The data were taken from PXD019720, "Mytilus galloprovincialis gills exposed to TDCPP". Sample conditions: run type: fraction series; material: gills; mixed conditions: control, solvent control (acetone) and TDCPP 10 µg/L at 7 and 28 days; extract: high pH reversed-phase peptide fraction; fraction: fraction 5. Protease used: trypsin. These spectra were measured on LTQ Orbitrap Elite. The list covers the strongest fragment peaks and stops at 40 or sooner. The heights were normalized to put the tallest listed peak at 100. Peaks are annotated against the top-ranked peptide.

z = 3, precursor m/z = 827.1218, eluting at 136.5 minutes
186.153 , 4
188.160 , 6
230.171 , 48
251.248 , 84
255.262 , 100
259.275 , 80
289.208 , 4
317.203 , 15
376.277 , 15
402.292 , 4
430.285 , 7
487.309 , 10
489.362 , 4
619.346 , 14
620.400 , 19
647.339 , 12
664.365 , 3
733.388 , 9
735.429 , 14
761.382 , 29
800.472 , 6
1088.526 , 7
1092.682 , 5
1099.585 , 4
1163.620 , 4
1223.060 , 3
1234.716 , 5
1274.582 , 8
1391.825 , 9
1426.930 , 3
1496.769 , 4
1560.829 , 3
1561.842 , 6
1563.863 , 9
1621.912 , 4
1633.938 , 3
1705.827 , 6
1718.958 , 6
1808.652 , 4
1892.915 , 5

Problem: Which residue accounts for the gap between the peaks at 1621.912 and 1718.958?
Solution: The gap is 97.046, which matches proline (P), residue mass 97.053.

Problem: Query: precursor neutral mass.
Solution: Subtract 1.00728 from the m/z and multiply the result by 3: 2478.344 Da.

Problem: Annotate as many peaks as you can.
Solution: y1 at 376.277, y2 at 489.362, y3 at 620.400, y4 at 735.429, y5 at 1092.682, y8 at 1391.825, y10 at 1621.912, y11 at 1718.958, b1 at 317.203, b2 at 430.285, b3 at 487.309, b4 at 647.339, b5 at 761.382, b8 at 1088.526, b10 at 1274.582, a1 at 289.208, a2 at 402.292, a4 at 619.346, a5 at 733.388, cleaved tag at 230.171

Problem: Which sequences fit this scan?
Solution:
1. [TMT6plex]-SLGC[Carbamidomethyl]NPTEGELK[TMT6plex]DMIK[TMT6plex] (99%)

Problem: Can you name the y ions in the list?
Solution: y1, y2, y3, y4, y5, y8, y10 and y11.

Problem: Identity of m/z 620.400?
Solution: m/z 620.400 is identified as y3, representing the last 3 residues (MIK), charge 1+.

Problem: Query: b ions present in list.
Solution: b1, b2, b3, b4, b5, b8 and b10.